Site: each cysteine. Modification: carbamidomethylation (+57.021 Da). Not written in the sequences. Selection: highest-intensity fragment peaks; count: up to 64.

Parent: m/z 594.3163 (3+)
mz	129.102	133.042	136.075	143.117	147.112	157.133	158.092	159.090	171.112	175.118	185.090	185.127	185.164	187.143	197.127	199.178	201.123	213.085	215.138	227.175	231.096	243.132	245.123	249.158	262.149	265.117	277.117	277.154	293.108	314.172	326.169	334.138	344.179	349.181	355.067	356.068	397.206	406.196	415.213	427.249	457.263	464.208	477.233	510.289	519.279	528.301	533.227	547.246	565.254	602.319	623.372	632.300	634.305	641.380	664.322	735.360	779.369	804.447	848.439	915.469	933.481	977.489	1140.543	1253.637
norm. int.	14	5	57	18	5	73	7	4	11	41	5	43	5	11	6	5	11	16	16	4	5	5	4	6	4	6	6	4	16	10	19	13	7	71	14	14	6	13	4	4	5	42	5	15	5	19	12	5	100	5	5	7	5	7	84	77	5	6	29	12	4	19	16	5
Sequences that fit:
* ALETLLYELAVTDSSR (99%)
Chemical formula: C78H129N19O28; Calculated monoisotopic mass: 1779.9254 Da; Precursor error: +0.9 ppm; Share of listed intensity explained: 87%; Cleavages seen: 14 of 15; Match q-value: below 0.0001; Protein: Translin (PTTT1_LOCUS44664, A0A8J9T4E7); Location: 231-246; Protein's organism: Phaeodactylum tricornutum; Residues whose order the peaks leave open: A1-L2
Fragment assignments:
175.118  y1
262.149  y2
349.181  y3
464.208  y4
565.254  y5
664.322  y6
735.360  y7
848.439  y8
977.489  y9
1140.543  y10
1253.637  y11
185.127  b2
314.172  b3
415.213  b4
528.301  b5
641.380  b6
804.447  b7
933.481  b8
158.092  y1-NH3
245.123  y2-NH3
547.246  y5-H2O
397.206  b4-H2O
510.289  b5-H2O
623.372  b6-H2O
915.469  b8-H2O
157.133  a2
143.117  internal-AV-CO
171.112  internal-AV
187.143  internal-TL-CO
197.127  internal-TL-H2O
199.178  internal-LL-CO
201.123  internal-VT
213.085  internal-ET-H2O
215.138  internal-TL
227.175  internal-LL
231.096  internal-ET
243.132  internal-LE
249.158  internal-LY-CO
277.154  internal-LY
326.169  internal-LET-H2O
344.179  internal-LET
406.196  internal-LYE
457.263  internal-LETL
477.233  internal-YELA
519.279  internal-LLYE
136.075  immonium Y

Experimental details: The sample originates from Phaeodactylum tricornutum. Cleavage enzyme: trypsin. The spectra were recorded on Q Exactive Plus.